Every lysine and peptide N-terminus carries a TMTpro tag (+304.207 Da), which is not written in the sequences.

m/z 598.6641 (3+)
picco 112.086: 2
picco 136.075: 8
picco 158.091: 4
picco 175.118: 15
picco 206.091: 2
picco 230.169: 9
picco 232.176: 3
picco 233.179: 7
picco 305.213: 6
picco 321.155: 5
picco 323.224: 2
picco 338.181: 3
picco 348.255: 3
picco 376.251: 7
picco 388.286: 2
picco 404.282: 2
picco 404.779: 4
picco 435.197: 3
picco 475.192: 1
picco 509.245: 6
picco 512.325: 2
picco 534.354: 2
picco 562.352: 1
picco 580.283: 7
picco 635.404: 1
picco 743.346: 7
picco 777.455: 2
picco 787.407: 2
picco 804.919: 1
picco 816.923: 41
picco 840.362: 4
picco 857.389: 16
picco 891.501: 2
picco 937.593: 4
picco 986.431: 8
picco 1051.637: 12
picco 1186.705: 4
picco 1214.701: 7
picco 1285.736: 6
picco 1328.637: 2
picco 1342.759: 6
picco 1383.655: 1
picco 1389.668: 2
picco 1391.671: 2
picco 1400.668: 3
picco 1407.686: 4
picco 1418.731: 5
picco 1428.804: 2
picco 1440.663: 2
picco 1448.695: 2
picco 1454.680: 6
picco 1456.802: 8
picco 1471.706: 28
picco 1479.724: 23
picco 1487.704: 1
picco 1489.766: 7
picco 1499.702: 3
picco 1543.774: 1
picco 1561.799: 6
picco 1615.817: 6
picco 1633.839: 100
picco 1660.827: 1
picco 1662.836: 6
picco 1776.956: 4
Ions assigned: immonium R-NH3 at 112.086, immonium Y at 136.075, y1-NH3 at 158.091, y1 at 175.118, intact tag at 305.213, y2-NH3 at 321.155, y2 at 338.181, a1 at 348.255, b1 at 376.251, b2²⁺ at 404.779, y3-NH3 at 435.197, y4 at 509.245, y5 at 580.283, y6 at 743.346, y7-NH3 at 840.362, y7 at 857.389, b3 at 937.593, y8 at 986.431, b4 at 1051.637, a5 at 1186.705, b5 at 1214.701, b6 at 1285.736, b7 at 1342.759, y9 at 1418.731, a8 at 1428.804, b8 at 1456.802
Interpretation: AKENYAGNYR
How sure: 99%
Lower-ranked matches: none
Mass error: -0.7 ppm | Explained intensity: 36% | Cleavages seen: 9 of 9 | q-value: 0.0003 | Protein match: Myosin-binding protein C, slow-type (Mybpc1, A0A571BEN1) | Protein positions: 119-128 | Taxon: Mus musculus | Precursor neutral mass: 1792.970 Da

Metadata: This one is from Mus musculus. Conditions of this sample: strain: C57BL/6J; genotype: wild type; mixed in run: ages 6, 15, 24 and 30 months. Proteins were cut into peptides with trypsin. The data come from Orbitrap Fusion Lumos.